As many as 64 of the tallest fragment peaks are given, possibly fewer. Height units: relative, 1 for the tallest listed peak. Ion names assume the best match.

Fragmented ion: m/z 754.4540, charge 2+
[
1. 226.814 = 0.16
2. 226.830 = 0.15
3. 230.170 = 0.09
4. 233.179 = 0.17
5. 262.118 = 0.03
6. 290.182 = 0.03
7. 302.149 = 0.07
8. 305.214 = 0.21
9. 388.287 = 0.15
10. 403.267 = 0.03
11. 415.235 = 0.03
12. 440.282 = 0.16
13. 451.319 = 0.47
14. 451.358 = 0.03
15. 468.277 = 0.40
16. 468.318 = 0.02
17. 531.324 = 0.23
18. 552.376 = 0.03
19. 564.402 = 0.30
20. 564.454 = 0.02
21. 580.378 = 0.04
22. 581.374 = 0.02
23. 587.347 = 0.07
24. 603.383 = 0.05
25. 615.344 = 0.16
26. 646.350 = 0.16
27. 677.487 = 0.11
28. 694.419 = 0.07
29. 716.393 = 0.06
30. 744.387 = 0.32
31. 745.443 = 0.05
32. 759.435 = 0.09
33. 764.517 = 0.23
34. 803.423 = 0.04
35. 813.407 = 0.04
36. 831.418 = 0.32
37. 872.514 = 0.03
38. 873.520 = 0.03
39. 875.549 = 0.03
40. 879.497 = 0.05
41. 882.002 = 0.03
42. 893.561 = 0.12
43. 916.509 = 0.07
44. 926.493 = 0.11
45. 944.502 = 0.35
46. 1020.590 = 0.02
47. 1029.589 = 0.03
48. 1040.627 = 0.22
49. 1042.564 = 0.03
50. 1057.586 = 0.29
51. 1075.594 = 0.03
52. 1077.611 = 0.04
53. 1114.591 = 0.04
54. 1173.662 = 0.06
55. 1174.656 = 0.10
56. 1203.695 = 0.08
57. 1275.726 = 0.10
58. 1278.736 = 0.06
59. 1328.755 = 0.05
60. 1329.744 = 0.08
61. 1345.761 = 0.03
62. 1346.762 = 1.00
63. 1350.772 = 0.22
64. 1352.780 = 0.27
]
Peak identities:
451.319: y1
564.402: y2
677.487: y3
764.517: y4
893.561: y5
1040.627: y6
468.277: b1
615.344: b2
744.387: b3
831.418: b4
944.502: b5
1057.586: b6
875.549: y5-H2O
813.407: b4-H2O
926.493: b5-H2O
440.282: a1
587.347: a2
716.393: a3
803.423: a4
916.509: a5
1029.589: a6
745.443: precursor-H2O^2
305.214: intact tag
Top candidate: [TMTpro]-YFESLLK[TMTpro] (0.99)
Theoretical neutral mass: 1506.8943 Da
Cleavages seen: 6 of 6
From protein: Uncharacterized protein (Bd0225, Q6MR73)
Position in protein: 197-203
Precursor neutral mass: 1506.893 Da

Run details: Sampled organism(s): Bdellovibrio bacteriovorus HD100. Recorded for this sample: strain: HD100 and K-12 MG1655; material: cell pellet; genotype: wild type; medium: Ca/HEPES buffer. Cleaved with trypsin. The mass spectrometer used for acquisition was Orbitrap Fusion Lumos.